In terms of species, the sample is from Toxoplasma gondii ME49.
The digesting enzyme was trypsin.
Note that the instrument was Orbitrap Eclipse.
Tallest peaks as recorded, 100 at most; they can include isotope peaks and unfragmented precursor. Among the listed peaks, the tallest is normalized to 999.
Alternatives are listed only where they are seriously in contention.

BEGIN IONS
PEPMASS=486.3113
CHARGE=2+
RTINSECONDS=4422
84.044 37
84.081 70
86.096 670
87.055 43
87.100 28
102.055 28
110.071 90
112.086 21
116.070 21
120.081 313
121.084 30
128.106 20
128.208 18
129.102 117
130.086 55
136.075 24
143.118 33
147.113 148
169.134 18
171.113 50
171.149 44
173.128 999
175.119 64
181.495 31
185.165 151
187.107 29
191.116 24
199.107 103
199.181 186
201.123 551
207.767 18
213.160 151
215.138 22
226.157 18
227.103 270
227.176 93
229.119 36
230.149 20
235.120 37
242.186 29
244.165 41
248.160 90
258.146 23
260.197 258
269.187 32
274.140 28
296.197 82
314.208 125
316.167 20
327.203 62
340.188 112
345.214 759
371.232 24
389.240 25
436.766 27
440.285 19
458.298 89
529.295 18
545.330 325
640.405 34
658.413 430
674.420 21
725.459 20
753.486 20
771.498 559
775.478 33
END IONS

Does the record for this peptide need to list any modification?
No, none to report.

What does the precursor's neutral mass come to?
It comes to 970.608 Da, via (m/z − 1.00728) × 2.

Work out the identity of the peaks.
m/z 147.11: y1 +K
m/z 248.16: y2 +T
m/z 345.21: y3 +P
m/z 458.30: y4 +L
m/z 545.33: y5 +S
m/z 658.41: y6 +L
m/z 771.50: y7 +L
m/z 201.12: b2 +SL
m/z 314.21: b3 +L
m/z 129.10: y1-H2O
m/z 130.09: y1-NH3
m/z 230.15: y2-H2O
m/z 327.20: y3-H2O
m/z 440.29: y4-H2O
m/z 640.41: y6-H2O
m/z 753.49: y7-H2O
m/z 296.20: b3-H2O
m/z 173.13: a2
m/z 171.11: internal-PT-CO
m/z 199.11: internal-PT
m/z 199.18: internal-LL-CO
m/z 227.18: internal-LL
m/z 84.08: immonium K-NH3
m/z 86.10: immonium L/I
m/z 87.10: immonium L/I+i

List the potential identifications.
1) SLLLSLPTK (0.99)

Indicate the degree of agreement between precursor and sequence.
That is an error of +1.8 ppm, since the calculated m/z is 486.3104.

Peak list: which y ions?
y1, y2, y3, y4, y5, y6 and y7.